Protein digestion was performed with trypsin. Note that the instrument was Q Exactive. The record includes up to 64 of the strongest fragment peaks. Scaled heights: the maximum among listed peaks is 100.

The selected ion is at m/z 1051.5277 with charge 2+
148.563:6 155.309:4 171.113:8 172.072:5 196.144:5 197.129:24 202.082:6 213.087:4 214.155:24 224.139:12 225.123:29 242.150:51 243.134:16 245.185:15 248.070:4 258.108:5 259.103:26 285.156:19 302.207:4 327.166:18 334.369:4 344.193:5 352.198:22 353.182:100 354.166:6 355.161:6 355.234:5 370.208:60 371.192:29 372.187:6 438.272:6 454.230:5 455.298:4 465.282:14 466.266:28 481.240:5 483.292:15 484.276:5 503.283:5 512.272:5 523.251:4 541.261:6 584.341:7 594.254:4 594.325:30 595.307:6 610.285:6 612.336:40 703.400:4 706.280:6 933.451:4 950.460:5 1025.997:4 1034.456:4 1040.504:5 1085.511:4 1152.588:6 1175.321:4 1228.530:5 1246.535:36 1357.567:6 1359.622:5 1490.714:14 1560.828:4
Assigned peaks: 245.185 y2; 302.207 y3; 503.283 y5; 703.400 y7; 950.460 y9; 1490.714 y15; 242.150 b2; 370.208 b3; 483.292 b4; 612.336 b5; 1152.588 b11; 224.139 b2-18; 225.123 b2-17; 352.198 b3-18; 353.182 b3-17; 465.282 b4-18; 466.266 b4-17; 594.325 b5-18; 595.307 b5-17; 214.155 a2; 455.298 a4; 584.341 a5; 171.113 int GL; 172.072 int NG; 202.082 int SN; 213.087 int PD; 243.134 int LE; 248.070 int SC[Carbamidomethyl]; 259.103 int SNG; 285.156 int NGL; 355.234 int LQL; 371.192 int QLE; 372.187 int LSNG; 484.276 int LQLE; 541.261 int PDGTGL
Proposed peptides:
1. QLQLEPDGTGLSC[Carbamidomethyl]SLSNGLL (good, 90%)
Calculated mass: 2101.0361 Da; Bond coverage: 9 of 19; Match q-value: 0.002; Specificity: one end was not made by the enzyme; Residues whose order the peaks leave open: Q1-L2, P6-L11, S12-C13, S14-L15, S16-N17